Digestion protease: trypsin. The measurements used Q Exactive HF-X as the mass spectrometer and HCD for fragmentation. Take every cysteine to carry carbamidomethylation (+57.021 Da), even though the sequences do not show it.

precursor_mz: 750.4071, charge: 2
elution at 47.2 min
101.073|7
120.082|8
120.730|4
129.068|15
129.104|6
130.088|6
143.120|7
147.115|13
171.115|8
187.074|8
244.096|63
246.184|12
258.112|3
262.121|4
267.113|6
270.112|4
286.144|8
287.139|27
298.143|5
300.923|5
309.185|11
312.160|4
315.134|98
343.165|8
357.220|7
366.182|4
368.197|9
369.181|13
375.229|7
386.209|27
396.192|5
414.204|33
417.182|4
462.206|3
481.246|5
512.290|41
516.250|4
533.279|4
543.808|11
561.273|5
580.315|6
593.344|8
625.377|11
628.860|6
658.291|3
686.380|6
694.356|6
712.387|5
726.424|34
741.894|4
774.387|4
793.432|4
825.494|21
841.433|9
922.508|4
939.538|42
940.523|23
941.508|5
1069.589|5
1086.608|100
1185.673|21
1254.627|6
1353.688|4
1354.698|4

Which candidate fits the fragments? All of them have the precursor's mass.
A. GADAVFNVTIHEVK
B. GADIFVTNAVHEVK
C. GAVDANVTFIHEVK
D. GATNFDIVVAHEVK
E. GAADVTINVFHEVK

A; GADAVFNVTIHEVK. Looking at matched b and y ions, we get 22 for A, 10 for B, 13 for C, 8 for D and 15 for E.

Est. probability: 0.99
Assigned peaks:
* 101.073 = a2
* 120.082 = Imm-F
* 129.068 = b2
* 129.104 = y1-H2O
* 130.088 = y1-NH3
* 143.120 = internal AV-CO
* 147.115 = y1
* 171.115 = internal AV
* 187.074 = internal AD
* 244.096 = b3
* 246.184 = y2
* 258.112 = internal ADA
* 262.121 = internal FN
* 267.113 = internal HE
* 286.144 = internal DAV
* 287.139 = a4
* 315.134 = b4
* 357.220 = y3-H2O
* 366.182 = internal HEV
* 375.229 = y3
* 386.209 = a5
* 396.192 = b5-H2O
* 414.204 = b5
* 481.246 = internal TIHE
* 512.290 = y4
* 533.279 = a6
* 543.808 = y9²⁺
* 561.273 = b6
* 593.344 = y10²⁺
* 625.377 = y5
* 628.860 = y11²⁺
* 658.291 = b7-NH3
* 686.380 = y12²⁺
* 726.424 = y6
* 741.894 = parent-NH3²⁺
* 774.387 = b8
* 825.494 = y7
* 922.508 = y8-NH3
* 939.538 = y8
* 1069.589 = y9-NH3
* 1086.608 = y9
* 1185.673 = y10
* 1254.627 = b12
* 1353.688 = b13
* 1354.698 = b13 13C